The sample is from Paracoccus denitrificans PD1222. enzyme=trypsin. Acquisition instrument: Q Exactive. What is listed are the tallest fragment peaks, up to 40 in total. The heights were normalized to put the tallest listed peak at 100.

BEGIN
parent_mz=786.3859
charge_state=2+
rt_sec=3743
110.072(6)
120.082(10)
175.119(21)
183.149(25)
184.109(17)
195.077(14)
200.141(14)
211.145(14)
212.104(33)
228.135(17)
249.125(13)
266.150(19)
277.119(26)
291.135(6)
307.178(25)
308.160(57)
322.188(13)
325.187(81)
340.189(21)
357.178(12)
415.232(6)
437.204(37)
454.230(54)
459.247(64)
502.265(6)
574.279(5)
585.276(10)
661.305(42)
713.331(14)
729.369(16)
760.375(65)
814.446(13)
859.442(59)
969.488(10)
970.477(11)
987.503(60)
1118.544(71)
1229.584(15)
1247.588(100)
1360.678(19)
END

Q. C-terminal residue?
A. Arginine, i.e. R.

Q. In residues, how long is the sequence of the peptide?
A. 13 residues long.

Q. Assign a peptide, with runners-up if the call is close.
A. NPIEMQVVSDHFR, very strong

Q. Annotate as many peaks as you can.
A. 110.07 [imm(H)], 120.08 [imm(F)], 175.12 [y1], 183.15 [int PI-CO], 184.11 [a2], 195.08 [b2-NH3], 200.14 [int QV-CO], 211.15 [int PI], 212.10 [b2], 228.14 [int QV], 307.18 [b3-H2O], 308.16 [b3-NH3], 322.19 [y2], 325.19 [b3], 340.19 [int PIE], 437.20 [b4-NH3], 454.23 [b4], 459.25 [y3], 574.28 [y4], 585.28 [b5], 661.31 [y5], 713.33 [b6], 729.37 [y12^2], 760.38 [y6], 859.44 [y7], 969.49 [y8-H2O], 970.48 [y8-NH3], 987.50 [y8], 1118.54 [y9], 1229.58 [y10-H2O], 1247.59 [y10], 1360.68 [y11]

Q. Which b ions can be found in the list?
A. b2, b3, b4, b5 and b6.

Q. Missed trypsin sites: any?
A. No.